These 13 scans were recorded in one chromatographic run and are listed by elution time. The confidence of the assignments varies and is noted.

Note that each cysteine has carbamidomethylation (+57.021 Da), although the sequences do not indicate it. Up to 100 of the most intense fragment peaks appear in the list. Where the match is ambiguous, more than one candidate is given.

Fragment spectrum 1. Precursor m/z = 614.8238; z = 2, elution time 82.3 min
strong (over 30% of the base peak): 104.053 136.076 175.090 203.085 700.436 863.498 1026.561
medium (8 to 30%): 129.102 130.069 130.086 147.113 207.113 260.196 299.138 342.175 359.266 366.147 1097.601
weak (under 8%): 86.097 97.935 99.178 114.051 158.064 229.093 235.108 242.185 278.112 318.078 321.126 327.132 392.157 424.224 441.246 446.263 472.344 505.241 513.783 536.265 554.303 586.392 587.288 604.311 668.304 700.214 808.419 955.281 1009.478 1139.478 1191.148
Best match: MAYYNNLVLK, 99%
Explained intensity: 89% | Species: Nematostella vectensis | Observed mass: 1227.633 Da
Fragment annotation: 147.113 is y(1), 260.196 is y(2), 359.266 is y(3), 472.344 is y(4), 586.392 is y(5), 700.436 is y(6), 863.498 is y(7), 1026.561 is y(8), 513.783 is y(8)²⁺, 1097.601 is y(9), 203.085 is b(2), 366.147 is b(3), 129.102 is y(1)-H2O, 130.086 is y(1)-NH3, 242.185 is y(2)-H2O, 175.090 is a(2), 207.113 is internal-AY-CO, 229.093 is internal-NN, 235.108 is internal-AY, 278.112 is internal-YN, 299.138 is internal-YY-CO, 327.132 is internal-YY, 342.175 is internal-NNL, 392.157 is internal-YNN, 441.246 is internal-NNLV, 505.241 is internal-YNNL, 86.097 is Imm-L/I, 104.053 is Imm-M, 136.076 is Imm-Y

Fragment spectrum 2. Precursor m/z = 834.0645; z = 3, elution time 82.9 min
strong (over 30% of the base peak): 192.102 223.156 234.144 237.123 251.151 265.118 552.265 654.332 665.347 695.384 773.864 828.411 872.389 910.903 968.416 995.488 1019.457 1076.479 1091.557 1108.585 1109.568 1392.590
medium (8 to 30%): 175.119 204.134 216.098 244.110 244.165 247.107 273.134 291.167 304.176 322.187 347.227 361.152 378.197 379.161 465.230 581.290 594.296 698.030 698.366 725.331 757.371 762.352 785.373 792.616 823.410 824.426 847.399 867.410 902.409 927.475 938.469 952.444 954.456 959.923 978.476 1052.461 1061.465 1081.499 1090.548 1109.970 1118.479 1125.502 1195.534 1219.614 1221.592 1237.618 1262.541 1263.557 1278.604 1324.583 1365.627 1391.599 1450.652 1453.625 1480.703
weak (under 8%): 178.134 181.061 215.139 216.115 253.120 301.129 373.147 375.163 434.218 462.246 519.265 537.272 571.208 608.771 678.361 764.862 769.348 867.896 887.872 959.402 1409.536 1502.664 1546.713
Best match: HIASQGYDFGWELGNEPNHLSK as its M+1 isotope, 99%
Explained intensity: 36% | Species: Nematostella vectensis | Observed mass: 2499.172 Da (M+1 peak)
Fragment annotation: 234.144 is y(2), 347.227 is y(3), 695.384 is y(6), 824.426 is y(7), 938.469 is y(8), 995.488 is y(9), 1108.585 is y(10), 1237.618 is y(11), 1480.703 is y(13), 251.151 is b(2), 322.187 is b(3), 537.272 is b(5), 594.296 is b(6), 757.371 is b(7), 872.389 is b(8), 1019.457 is b(9), 1076.479 is b(10), 1391.599 is b(12), 678.361 is y(6)-NH3, 978.476 is y(9)-NH3, 1091.557 is y(10)-NH3, 1219.614 is y(11)-H2O, 304.176 is b(3)-H2O, 519.265 is b(5)-H2O, 223.156 is a(2), 462.246 is internal-PNHL

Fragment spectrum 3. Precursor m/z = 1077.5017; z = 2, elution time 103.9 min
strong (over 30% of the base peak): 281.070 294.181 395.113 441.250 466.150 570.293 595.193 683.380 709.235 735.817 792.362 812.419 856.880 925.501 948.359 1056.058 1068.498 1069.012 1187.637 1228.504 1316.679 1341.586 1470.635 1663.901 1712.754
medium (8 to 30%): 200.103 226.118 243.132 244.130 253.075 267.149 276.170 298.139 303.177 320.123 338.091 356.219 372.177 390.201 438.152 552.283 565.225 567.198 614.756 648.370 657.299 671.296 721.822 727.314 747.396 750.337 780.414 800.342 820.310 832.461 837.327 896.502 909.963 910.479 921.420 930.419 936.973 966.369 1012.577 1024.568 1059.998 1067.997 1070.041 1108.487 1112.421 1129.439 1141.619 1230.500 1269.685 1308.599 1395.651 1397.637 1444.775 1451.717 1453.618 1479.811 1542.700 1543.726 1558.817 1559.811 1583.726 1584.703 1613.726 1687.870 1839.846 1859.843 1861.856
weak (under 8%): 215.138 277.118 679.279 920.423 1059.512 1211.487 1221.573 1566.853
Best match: AQNPEAFSSITEQMMQNAR as its M+1 isotope, 80%
Observed mass: 2152.989 Da (M+1 peak)
Fragment annotation: 750.337 is y(6), 1108.487 is y(9), 1221.573 is y(10), 1308.599 is y(11), 1395.651 is y(12), 1542.700 is y(13), 1613.726 is y(14), 1839.846 is y(16), 920.423 is y(16)²⁺, 200.103 is b(2), 1067.997 is precursor-H2O²⁺, 1068.498 is precursor-H2O²⁺ 13C

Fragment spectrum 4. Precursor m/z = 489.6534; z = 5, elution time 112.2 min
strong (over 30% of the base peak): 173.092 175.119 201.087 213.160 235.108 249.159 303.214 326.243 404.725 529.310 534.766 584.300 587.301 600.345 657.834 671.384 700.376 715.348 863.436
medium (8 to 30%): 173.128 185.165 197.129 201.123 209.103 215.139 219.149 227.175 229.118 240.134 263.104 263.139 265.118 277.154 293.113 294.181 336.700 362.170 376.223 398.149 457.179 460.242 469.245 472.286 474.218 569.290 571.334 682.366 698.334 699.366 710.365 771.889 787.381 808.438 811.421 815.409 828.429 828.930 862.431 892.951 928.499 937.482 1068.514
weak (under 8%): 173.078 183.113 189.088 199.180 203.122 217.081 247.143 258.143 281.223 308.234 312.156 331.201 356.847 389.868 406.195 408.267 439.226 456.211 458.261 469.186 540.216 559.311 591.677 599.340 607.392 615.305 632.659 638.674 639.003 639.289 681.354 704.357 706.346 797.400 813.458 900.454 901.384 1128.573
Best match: AEISEKEILDFVMEHAAPEKR as its M+2 isotope, 99%
Explained intensity: 62% | Species: Nematostella vectensis | Observed mass: 2443.231 Da (M+2 peak)
Fragment annotation: 175.119 is y(1), 303.214 is y(2), 529.310 is y(4), 600.345 is y(5), 671.384 is y(6), 808.438 is y(7), 404.725 is y(7)²⁺, 937.482 is y(8), 469.245 is y(8)²⁺, 1068.514 is y(9), 534.766 is y(9)²⁺, 356.847 is y(9)³⁺, 584.300 is y(10)²⁺, 389.868 is y(10)³⁺, 657.834 is y(11)²⁺, 715.348 is y(12)²⁺, 771.889 is y(13)²⁺, 828.429 is y(14)²⁺, 892.951 is y(15)²⁺, 681.354 is y(17)³⁺, 710.365 is y(18)³⁺, 201.087 is b(2), 787.381 is b(7), 1128.573 is b(10), 460.242 is y(8)-H2O²⁺, 706.346 is y(12)-H2O²⁺, 173.092 is a(2), 173.128 is internal-IS-CO, 183.113 is internal-IS-H2O, 189.088 is internal-SE-CO, 199.180 is internal-IL-CO, 201.123 is internal-IS, 209.103 is internal-HA, 217.081 is internal-SE, 219.149 is internal-FV-CO, 227.175 is internal-IL, 229.118 is internal-LD, 235.108 is internal-DF-CO, 240.134 is internal-AAP, 247.143 is internal-FV, 258.143 is internal-EK, 263.104 is internal-DF, 362.170 is internal-DFV, 398.149 is internal-MEH, 458.261 is internal-ISEK, 469.186 is internal-MEHA, 474.218 is internal-SEKE, 828.930 is y(14)²⁺ 13C

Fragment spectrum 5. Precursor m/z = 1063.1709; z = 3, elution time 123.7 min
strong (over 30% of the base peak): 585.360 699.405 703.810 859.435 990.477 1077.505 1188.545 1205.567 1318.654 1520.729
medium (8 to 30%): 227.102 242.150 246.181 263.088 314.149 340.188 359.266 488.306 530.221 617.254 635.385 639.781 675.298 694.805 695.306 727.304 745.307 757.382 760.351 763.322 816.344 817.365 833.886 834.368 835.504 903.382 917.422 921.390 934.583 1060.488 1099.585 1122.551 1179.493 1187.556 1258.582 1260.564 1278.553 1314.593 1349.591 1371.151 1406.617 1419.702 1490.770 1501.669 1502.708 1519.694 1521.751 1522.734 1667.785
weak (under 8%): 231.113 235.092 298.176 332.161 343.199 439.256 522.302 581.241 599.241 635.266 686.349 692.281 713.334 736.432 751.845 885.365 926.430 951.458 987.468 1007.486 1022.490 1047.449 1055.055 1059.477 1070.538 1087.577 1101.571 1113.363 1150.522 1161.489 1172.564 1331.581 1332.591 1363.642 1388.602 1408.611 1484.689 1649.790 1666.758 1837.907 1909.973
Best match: ATSGSGSSGAASGGN[Deamidated]VAGLFTKIQSMCDPELVK as its M+2 isotope, 75%; else ATSGSGSSGAASGGNVAGLFTKIQSMCDPELVK as its M+3 isotope, 10%
Deamidation and a 13C precursor both add about 1 Da.
Species: Nematostella vectensis | Observed mass: 3186.491 Da (M+2 peak)
Fragment annotation for the leading candidate: 246.181 is y(2), 359.266 is y(3), 488.306 is y(4), 585.360 is y(5), 635.266 is b(8), 692.281 is b(9), 763.322 is b(10), 834.368 is b(11), 921.390 is b(12), 990.477 is b(23)²⁺, 1349.591 is b(29)²⁺, 1060.488 is y(9)-H2O, 1188.545 is y(10)-H2O, 530.221 is b(7)-H2O, 617.254 is b(8)-H2O, 745.307 is b(10)-H2O, 816.344 is b(11)-H2O, 903.382 is b(12)-H2O, 242.150 is internal-AGL, 340.188 is internal-PEL, 439.256 is internal-PELV

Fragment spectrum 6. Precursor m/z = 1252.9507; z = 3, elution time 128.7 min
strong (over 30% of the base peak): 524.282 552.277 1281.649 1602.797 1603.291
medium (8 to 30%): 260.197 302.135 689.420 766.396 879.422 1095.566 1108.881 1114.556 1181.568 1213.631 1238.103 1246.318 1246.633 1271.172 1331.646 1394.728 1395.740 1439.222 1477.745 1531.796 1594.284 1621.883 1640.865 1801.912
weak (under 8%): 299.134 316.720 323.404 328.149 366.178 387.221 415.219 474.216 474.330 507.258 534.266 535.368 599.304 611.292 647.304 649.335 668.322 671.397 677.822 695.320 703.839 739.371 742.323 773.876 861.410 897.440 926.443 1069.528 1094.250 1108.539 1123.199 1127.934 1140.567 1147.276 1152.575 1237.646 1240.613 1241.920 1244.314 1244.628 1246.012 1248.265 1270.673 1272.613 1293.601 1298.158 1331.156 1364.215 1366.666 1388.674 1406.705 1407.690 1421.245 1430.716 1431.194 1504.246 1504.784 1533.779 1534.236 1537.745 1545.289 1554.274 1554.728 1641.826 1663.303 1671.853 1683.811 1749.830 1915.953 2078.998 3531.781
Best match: SVDIHPTEPWMLASLYNGNVHIWNYESQTLIK as its M+1 isotope, 98%
Explained intensity: 69% | Species: Nematostella vectensis | Observed mass: 3755.830 Da (M+1 peak)
Fragment annotation: 260.197 is y(2), 474.330 is y(4), 689.420 is y(6), 1095.566 is y(9), 1281.649 is y(10), 1394.728 is y(11), 1531.796 is y(12), 766.396 is y(12)²⁺, 1801.912 is y(15), 1915.953 is y(16), 2078.998 is y(17), 1439.222 is y(24)²⁺, 1554.274 is y(26)²⁺, 1602.797 is y(27)²⁺, 302.135 is b(3), 415.219 is b(4), 552.277 is b(5), 649.335 is b(6), 879.422 is b(8), 1293.601 is b(11), 647.304 is b(11)²⁺, 1406.705 is b(12), 703.839 is b(12)²⁺, 739.371 is b(13)²⁺, 1181.568 is b(21)²⁺, 1238.103 is b(22)²⁺, 1331.156 is b(23)²⁺, 1534.236 is b(26)²⁺, 671.397 is y(6)-H2O, 1430.716 is y(24)-NH3²⁺, 1545.289 is y(26)-H2O²⁺, 1594.284 is y(27)-NH3²⁺, 534.266 is b(5)-H2O, 861.410 is b(8)-H2O, 1388.674 is b(12)-H2O, 773.876 is b(14)-H2O²⁺, 1683.811 is b(29)-NH3²⁺, 387.221 is a(4), 524.282 is a(5), 1246.633 is precursor-H2O³⁺, 328.149 is internal-PTE, 366.178 is internal-DIH, 599.304 is internal-PWMLA, 742.323 is internal-PTEPWM, 1395.740 is y(11) 13C, 1603.291 is y(27)²⁺ 13C

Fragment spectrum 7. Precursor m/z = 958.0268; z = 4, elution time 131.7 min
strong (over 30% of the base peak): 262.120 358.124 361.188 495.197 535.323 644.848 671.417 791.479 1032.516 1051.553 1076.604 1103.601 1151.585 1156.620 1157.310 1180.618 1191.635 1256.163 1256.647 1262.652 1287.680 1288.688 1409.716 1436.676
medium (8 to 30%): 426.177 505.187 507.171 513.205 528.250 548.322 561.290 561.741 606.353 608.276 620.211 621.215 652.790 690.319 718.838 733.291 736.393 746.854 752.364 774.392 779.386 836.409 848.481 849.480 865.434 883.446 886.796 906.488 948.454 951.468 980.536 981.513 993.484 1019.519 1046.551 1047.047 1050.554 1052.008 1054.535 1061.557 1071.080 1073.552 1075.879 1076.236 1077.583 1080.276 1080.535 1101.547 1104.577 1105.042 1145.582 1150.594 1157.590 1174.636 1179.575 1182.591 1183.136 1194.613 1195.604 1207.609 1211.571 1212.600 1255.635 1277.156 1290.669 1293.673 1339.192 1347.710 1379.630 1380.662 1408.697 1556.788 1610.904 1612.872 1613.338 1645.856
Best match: VFNPSTLEFVNTLPKPHFLGVNIADGIDPSHLIPK as its M+2 isotope, 55%; else VFNPSTLEFVN[Deamidated]TLPKPHFLGVNIADGIDPSHLIPK as its M+1 isotope, 10%
Deamidation and a 13C precursor both add about 1 Da.
Observed mass: 3828.078 Da (M+2 peak)
Fragment annotation for the leading candidate: 791.479 is y(7), 906.488 is y(8), 1076.604 is y(10), 1191.635 is y(11), 1262.652 is y(12), 1645.856 is y(16), 1183.136 is y(22)²⁺, 980.536 is y(27)³⁺, 361.188 is b(3), 1157.590 is b(32)³⁺, 736.393 is y(14)-H2O²⁺, 1061.557 is y(20)-H2O²⁺, 1174.636 is y(22)-NH3²⁺, 528.250 is b(5)-NH3

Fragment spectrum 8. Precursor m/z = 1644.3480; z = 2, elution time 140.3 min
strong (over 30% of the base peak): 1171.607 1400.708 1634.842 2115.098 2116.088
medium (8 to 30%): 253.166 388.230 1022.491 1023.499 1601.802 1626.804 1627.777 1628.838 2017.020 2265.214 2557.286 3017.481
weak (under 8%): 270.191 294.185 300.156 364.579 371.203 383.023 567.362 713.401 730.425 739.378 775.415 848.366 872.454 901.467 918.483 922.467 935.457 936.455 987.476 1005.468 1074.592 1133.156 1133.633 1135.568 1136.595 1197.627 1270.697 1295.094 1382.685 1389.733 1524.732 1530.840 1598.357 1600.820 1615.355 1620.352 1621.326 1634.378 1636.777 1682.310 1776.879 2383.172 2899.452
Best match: LRPLSYPQTDVFLICFSLISPASYENVR as its M+2 isotope, 85%; else LRPLSYPQ[Deamidated]TDVFLICFSLISPASYENVR as its M+1 isotope, 5%
Deamidation and a 13C precursor both add about 1 Da.
Explained intensity: 62% | Species: Nematostella vectensis | Observed mass: 3286.681 Da (M+2 peak)
Fragment annotation for the leading candidate: 388.230 is y(3), 935.457 is y(8), 1022.491 is y(9), 1135.568 is y(10), 2115.098 is y(18), 270.191 is b(2), 567.362 is b(5), 730.425 is b(6), 1171.607 is b(10), 1530.840 is b(13), 371.203 is y(3)-NH3, 1005.468 is y(9)-NH3, 253.166 is b(2)-NH3, 713.401 is b(6)-NH3, 1400.708 is b(12)-NH3, 1634.842 is precursor-NH3²⁺, 936.455 is y(8) 13C, 1023.499 is y(9) 13C, 2116.088 is y(18) 13C

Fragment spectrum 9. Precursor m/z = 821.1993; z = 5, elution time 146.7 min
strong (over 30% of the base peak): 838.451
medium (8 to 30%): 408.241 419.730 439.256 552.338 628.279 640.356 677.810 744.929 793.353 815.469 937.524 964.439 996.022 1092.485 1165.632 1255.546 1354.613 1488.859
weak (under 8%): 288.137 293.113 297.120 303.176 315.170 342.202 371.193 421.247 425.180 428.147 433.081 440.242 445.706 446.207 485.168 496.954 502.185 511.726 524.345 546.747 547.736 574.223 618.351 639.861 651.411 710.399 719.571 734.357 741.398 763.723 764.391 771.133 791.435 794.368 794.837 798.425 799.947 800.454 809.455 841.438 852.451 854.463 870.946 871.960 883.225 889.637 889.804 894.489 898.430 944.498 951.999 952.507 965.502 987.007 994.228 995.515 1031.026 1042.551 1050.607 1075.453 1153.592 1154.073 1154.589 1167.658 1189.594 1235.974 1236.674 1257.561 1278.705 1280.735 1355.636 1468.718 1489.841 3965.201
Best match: LLYECNPMAYVIEQAGGMASDGNQPILDIVPTSLHQR as its M+1 isotope, 20%; else LLYECNPMAYVIEQAGGMASDGNQ[Deamidated]PILDIVPTSLHQR, 20%; else LLYECNPMAYVIEQ[Deamidated]AGGMASDGNQPILDIVPTSLHQR, 5%
Observed mass: 4100.960 Da (M+1 peak)
Fragment annotation for the leading candidate: 303.176 is y(2), 640.356 is y(5), 741.398 is y(6), 838.451 is y(7), 419.730 is y(7)²⁺, 937.524 is y(8), 1050.607 is y(9), 1165.632 is y(10), 1278.705 is y(11), 639.861 is y(11)²⁺, 1488.859 is y(13), 744.929 is y(13)²⁺, 496.954 is y(13)³⁺, 894.489 is y(16)²⁺, 951.999 is y(17)²⁺, 995.515 is y(18)²⁺, 1153.592 is y(22)²⁺, 793.353 is b(6), 1092.485 is b(9), 1255.546 is b(10), 1354.613 is b(11), 799.947 is y(14)-H2O²⁺, 800.454 is y(14)-NH3²⁺, 987.007 is y(18)-NH3²⁺, 1075.453 is b(9)-NH3, 293.113 is internal-YE, 342.202 is internal-VIE, 371.193 is internal-IEQ, 439.256 is internal-PILD, 552.338 is internal-PILDI, 651.411 is internal-PILDIV, 952.507 is y(17)²⁺ 13C, 996.022 is y(18)²⁺ 13C

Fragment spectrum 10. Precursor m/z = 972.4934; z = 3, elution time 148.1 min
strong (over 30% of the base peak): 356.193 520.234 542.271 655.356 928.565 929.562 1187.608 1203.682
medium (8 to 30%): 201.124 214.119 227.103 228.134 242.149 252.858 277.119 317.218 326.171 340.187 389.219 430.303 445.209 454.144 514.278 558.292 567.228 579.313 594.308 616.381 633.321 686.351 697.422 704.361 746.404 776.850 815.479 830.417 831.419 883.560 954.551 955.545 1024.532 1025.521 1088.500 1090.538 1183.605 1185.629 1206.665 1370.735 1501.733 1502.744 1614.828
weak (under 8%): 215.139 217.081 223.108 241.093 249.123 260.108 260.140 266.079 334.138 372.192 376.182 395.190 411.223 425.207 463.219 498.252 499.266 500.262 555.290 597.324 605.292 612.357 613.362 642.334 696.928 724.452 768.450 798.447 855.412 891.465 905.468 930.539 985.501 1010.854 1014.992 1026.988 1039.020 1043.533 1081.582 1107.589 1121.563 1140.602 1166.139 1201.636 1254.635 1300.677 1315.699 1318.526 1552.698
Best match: EFLQSVPELASVIGEQPCALLLGSNDK as its M+1 isotope, 90%
Explained intensity: 33% | Species: Nematostella vectensis | Observed mass: 2914.458 Da (M+1 peak)
Fragment annotation: 376.182 is y(3), 463.219 is y(4), 520.234 is y(5), 633.321 is y(6), 746.404 is y(7), 1187.608 is y(11), 594.308 is y(11)²⁺, 1501.733 is y(14), 1614.828 is y(15), 277.119 is b(2), 605.292 is b(5), 704.361 is b(6), 1043.533 is b(9), 1300.677 is b(12), 445.209 is y(4)-H2O, 223.108 is y(4)-H2O²⁺, 1254.635 is y(24)-NH3²⁺, 372.192 is b(3)-H2O, 686.351 is b(6)-H2O, 1025.521 is b(9)-H2O, 1183.605 is b(11)-H2O, 249.123 is a(2), 326.171 is internal-VPE, 340.187 is internal-PEL, 389.219 is internal-FLQ, 411.223 is internal-PELA, 498.252 is internal-PELAS, 597.324 is internal-PELASV, 1502.744 is y(14) 13C

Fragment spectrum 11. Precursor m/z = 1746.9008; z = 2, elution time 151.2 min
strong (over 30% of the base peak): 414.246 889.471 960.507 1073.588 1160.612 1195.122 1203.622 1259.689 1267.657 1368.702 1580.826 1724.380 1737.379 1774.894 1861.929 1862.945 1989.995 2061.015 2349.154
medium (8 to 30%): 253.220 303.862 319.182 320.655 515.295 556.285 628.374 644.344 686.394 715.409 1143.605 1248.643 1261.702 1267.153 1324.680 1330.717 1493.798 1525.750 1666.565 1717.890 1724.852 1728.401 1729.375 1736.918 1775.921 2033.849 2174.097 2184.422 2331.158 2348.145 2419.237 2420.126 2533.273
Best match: TLINMLASDLASSIAQSGHSYAVSLASSSLTPAAR as its M+2 isotope, 95%
Explained intensity: 65% | Species: Nematostella vectensis | Observed mass: 3491.787 Da (M+2 peak)
Fragment annotation: 414.246 is y(4), 515.295 is y(5), 628.374 is y(6), 715.409 is y(7), 889.471 is y(9), 960.507 is y(10), 1073.588 is y(11), 1160.612 is y(12), 1259.689 is y(13), 1330.717 is y(14), 1493.798 is y(15), 1580.826 is y(16), 1717.890 is y(17), 1774.894 is y(18), 1861.929 is y(19), 1989.995 is y(20), 2061.015 is y(21), 2174.097 is y(22), 2348.145 is y(24), 2419.237 is y(25), 686.394 is b(6), 1143.605 is b(11), 2331.158 is b(23), 556.285 is b(5)-NH3, 1736.918 is precursor-H2O²⁺, 1737.379 is precursor-NH3²⁺, 1862.945 is y(19) 13C, 2349.154 is y(24) 13C

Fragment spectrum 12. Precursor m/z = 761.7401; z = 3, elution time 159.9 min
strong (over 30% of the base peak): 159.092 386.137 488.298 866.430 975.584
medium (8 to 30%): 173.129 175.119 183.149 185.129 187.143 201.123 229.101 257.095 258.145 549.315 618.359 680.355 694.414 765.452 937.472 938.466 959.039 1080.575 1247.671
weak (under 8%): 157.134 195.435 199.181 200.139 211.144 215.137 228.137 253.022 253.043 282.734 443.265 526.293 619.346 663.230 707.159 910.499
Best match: KATAFVLTALDDVAWMFNLR as its M+1 isotope, 90%
Explained intensity: 25% | Species: Nematostella vectensis | Observed mass: 2282.198 Da (M+1 peak)
Fragment annotation: 175.119 is y(1), 549.315 is y(4), 680.355 is y(5), 866.430 is y(6), 937.472 is y(7), 200.139 is b(2), 618.359 is b(6), 443.265 is b(9)-H2O²⁺, 159.092 is Imm-W

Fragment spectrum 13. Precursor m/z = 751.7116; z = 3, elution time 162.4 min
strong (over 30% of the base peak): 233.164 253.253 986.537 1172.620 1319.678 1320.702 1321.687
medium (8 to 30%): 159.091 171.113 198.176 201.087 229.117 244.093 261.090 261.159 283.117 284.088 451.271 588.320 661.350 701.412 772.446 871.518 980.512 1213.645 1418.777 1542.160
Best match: LFGDEAEAVFWDVALHYLR as its M+2 isotope, 99%
Explained intensity: 62% | Species: Nematostella vectensis | Observed mass: 2252.113 Da (M+2 peak)
Fragment annotation: 451.271 is y(3), 588.320 is y(4), 701.412 is y(5), 772.446 is y(6), 871.518 is y(7), 986.537 is y(8), 1172.620 is y(9), 1319.678 is y(10), 1418.777 is y(11), 261.159 is b(2), 233.164 is a(2), 171.113 is internal-AV, 201.087 is internal-EA, 159.091 is Imm-W

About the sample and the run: The sample is from Nematostella vectensis. Protein cleavage by trypsin. Note that the data were acquired on Q Exactive with HCD fragmentation.